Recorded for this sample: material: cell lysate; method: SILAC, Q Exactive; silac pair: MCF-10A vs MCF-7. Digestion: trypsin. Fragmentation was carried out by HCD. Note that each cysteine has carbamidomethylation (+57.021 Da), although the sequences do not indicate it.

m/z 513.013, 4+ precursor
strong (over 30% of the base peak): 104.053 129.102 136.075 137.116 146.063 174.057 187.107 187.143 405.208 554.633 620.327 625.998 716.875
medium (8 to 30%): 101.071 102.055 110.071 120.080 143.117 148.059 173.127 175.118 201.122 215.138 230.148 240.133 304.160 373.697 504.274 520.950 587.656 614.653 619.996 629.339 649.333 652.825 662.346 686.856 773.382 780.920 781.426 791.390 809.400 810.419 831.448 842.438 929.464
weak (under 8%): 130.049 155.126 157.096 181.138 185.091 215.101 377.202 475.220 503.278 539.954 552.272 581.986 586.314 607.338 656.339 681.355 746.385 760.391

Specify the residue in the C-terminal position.
That is arginine (R).

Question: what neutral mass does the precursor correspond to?
2048.023 Da [(m/z − 1.00728) × 4].

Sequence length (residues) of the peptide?
It has 17 residues.

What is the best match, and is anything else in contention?
[Acetyl]-MDVTKKNKRDGTEVTER
How sure: 0.99

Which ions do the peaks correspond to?
- y1, 175.118
- y2, 304.160
- y3, 405.208
- y4, 504.274
- y7, 791.390
- y11²⁺, 652.825
- y12²⁺, 716.875
- y13²⁺, 780.920
- y13³⁺, 520.950
- y14²⁺, 831.448
- y14³⁺, 554.633
- y15³⁺, 587.656
- y16³⁺, 625.998
- b1, 174.057
- b13²⁺, 773.382
- b11-H2O²⁺, 649.333
- a1, 146.063
- internal-VT-CO, 173.127
- internal-DV-CO, 187.107
- internal-VT, 201.122
- internal-DV, 215.101
- internal-TK, 230.148
- imm E, 102.055
- imm M, 104.053
- y13²⁺+i, 781.426

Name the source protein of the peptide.
Collagen alpha-1(XVII) chain (COL17A1, Q9UMD9), residues 1 to 17.

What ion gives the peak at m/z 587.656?
For m/z 587.656, the assignment is y15³⁺: the last 15 residues (VTKKNKRDGTEVTER), charge 3+.

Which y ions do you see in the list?
y1, y2, y3, y4, y7, y11, y12, y13, y14, y15 and y16.